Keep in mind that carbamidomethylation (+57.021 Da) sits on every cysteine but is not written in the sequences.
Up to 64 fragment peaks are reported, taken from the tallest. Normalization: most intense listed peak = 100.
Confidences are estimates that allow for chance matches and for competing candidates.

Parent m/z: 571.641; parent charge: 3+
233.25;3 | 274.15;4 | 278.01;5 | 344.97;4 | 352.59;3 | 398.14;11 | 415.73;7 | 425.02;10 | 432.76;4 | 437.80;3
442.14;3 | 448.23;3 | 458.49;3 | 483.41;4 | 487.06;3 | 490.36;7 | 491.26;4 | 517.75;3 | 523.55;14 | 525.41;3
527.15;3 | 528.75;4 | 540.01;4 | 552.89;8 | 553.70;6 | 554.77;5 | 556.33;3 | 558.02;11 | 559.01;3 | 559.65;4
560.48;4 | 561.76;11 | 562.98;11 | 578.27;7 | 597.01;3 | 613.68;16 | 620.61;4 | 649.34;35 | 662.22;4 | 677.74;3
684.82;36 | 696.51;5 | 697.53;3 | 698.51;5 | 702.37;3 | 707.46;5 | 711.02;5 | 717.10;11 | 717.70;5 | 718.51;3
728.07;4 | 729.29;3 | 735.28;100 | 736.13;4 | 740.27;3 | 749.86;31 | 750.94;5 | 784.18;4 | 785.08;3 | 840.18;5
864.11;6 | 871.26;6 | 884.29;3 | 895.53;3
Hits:
* SGVTAAAGVQAAGIHAGFK, 99%
PTMs: none | Molecular formula: C75H121N23O23 | Monoisotopic mass: 1711.9006 Da | Bonds covered: 7 of 18 | Order not fixed by the main ion series: S1-G2, G8-Q10, A11-K19
Fragment matches: {"b4": 344.97, "b5-18": 398.14, "b6": 487.06, "y17(3+)": 523.55, "b7": 558.02, "y13(2+)": 613.68, "y14(2+)": 649.34, "y15(2+)": 684.82, "y16(2+)": 735.28, "y9": 871.26}

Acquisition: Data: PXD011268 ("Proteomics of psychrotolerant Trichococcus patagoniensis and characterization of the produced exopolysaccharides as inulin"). Species of origin: Trichococcus patagoniensis. Sample conditions: strain: DSM 18806T; material: cells; treatment: growth at 0 °C; extract: French press lysate, in-gel tryptic digest; fraction: gel slice d. Cleaved with trypsin. Which instrument and fragmentation? LTQ Orbitrap and CID. Fragments were measured at unit resolution, so match them within 0.5 m/z.